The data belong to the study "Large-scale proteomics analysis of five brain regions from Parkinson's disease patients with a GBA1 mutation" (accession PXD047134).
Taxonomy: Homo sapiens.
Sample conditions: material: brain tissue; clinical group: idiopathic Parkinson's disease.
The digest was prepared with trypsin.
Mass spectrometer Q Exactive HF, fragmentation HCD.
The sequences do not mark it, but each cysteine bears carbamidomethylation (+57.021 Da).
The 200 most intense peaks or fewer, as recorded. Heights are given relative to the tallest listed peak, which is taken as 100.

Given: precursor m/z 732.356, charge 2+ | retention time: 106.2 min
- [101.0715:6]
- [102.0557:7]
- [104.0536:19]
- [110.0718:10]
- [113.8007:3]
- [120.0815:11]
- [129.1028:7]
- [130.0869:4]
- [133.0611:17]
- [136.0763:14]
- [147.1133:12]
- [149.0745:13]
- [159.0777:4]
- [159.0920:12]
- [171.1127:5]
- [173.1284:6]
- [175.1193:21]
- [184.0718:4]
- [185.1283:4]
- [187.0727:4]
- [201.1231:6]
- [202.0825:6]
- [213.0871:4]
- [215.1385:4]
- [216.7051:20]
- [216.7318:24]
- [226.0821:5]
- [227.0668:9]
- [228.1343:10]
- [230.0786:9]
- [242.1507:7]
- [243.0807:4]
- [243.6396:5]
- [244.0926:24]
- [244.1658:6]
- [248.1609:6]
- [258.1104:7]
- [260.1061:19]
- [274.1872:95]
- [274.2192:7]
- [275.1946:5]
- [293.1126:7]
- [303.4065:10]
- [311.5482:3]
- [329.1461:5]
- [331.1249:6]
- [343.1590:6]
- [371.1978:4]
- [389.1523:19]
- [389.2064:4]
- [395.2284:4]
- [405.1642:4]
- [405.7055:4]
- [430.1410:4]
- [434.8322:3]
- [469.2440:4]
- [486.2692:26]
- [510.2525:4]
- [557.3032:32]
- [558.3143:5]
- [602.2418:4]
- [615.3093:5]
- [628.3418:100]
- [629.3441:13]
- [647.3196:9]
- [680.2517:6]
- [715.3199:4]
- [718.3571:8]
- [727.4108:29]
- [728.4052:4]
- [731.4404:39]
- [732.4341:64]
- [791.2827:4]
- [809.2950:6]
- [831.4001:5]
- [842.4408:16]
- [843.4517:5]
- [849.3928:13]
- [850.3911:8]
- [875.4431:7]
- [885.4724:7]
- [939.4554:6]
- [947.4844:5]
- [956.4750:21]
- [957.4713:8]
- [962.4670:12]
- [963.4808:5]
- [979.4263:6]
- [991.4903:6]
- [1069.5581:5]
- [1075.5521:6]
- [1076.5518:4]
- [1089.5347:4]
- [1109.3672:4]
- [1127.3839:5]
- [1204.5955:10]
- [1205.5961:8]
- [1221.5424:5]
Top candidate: MQELLMAHDFTK
Confidence: 99%
PTMs: none; Explained intensity: 20%; Bonds covered: 10 of 11; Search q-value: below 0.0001
Matched peaks:
  101.0715 immonium Q
  102.0557 immonium E
  104.0536 immonium M
  110.0718 immonium H
  120.0815 immonium F
  129.1028 y1-H2O
  130.0869 y1-NH3
  147.1133 y1
  243.0807 b2-NH3
  248.1609 y2
  260.1061 b2
  389.1523 b3
  395.2284 y3
  510.2525 y4
  615.3093 b5
  647.3196 y5
  718.3571 y6
  849.3928 y7
  850.3911 y7 iso1
  962.4670 y8
  1075.5521 y9
  1076.5518 y9 iso1
  1204.5955 y10
  1205.5961 y10 iso1
Another precursor seems to contribute: DQSGEYECSALNDVAAPDVR (3+), giving y1 175.1193, b2 244.0926, y2 274.1872, b3 331.1249, y4 486.2692, y5 557.3032, y6 628.3418, b6 680.2517, y7 727.4108, b7 809.2950, y8 842.4408, y9 956.4750, y10 1069.5581